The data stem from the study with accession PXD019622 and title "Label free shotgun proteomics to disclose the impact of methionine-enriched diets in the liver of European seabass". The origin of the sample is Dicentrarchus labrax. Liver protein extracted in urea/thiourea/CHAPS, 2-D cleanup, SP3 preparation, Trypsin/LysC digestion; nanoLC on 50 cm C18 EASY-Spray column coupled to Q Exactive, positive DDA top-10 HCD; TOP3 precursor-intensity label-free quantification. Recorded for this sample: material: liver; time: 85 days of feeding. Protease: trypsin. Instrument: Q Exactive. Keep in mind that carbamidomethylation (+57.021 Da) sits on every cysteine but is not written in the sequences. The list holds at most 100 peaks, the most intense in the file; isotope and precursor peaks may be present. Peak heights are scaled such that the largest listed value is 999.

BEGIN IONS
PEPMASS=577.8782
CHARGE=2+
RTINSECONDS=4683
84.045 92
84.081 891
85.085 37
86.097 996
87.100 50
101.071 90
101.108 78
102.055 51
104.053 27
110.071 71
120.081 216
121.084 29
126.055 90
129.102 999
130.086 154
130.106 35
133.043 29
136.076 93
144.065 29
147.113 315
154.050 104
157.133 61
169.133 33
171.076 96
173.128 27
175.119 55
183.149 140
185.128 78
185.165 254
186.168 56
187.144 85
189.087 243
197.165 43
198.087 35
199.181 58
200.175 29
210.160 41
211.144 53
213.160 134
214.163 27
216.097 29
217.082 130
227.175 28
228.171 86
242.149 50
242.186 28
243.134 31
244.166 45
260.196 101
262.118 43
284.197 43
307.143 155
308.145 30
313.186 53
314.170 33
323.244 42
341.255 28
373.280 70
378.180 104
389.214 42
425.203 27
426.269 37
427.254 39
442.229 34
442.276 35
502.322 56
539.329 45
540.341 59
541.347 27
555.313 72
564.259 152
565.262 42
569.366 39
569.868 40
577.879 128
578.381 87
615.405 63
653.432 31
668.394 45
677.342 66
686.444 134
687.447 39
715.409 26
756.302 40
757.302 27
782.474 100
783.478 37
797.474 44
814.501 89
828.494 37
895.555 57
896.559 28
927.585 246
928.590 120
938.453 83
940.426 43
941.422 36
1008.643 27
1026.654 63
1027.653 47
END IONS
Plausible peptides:
1. KVLQALELLK	confident, 99%
Mass error: -1.4 ppm
Share of listed intensity explained: 62%
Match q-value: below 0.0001
Residues whose order the peaks leave open: none
Explained peaks: 129.102 y1-H2O; 86.097 imm. L/I; 84.081 imm. K-NH3; 147.113 y1; 927.585 y8; 130.086 y1-NH3; 686.444 y6; 577.879 p++; 928.590 y8 isotope; 260.196 y2; 782.474 b7; 84.045 imm. E-H2O; 101.071 imm. Q; 814.501 y7; 578.381 p++ isotope; 228.171 b2; 101.108 a1; 373.280 y3; 1026.654 y9; 615.405 y5; 895.555 b8; 502.322 y4; 211.144 b2-NH3; 313.186 LQA internal; 102.055 imm. E; 87.100 imm. L/I isotope; 1027.653 y9 isotope; 797.474 y7-NH3; 323.244 b3-H2O; 210.160 b2-H2O; 569.868 p-NH3++ isotope; 427.254 ALEL internal; 569.366 p-NH3++; 687.447 y6 isotope; 783.478 b7 isotope; 85.085 imm. K-NH3 isotope; 426.269 LQAL internal; 130.106 y1-H2O isotope; 442.229 QALE internal; 314.170 ALE internal; 653.432 b6; 200.175 a2; 341.255 b3; 242.186 y2-H2O; 896.559 b8 isotope; 1008.643 b9
Probable second peptide in the scan: SEGGFIWACK, charge 2, m/z 577.77; its peaks: 217.082 b2; 307.143 y2; 378.180 y3; 564.259 y4; 677.342 y5; 938.453 y8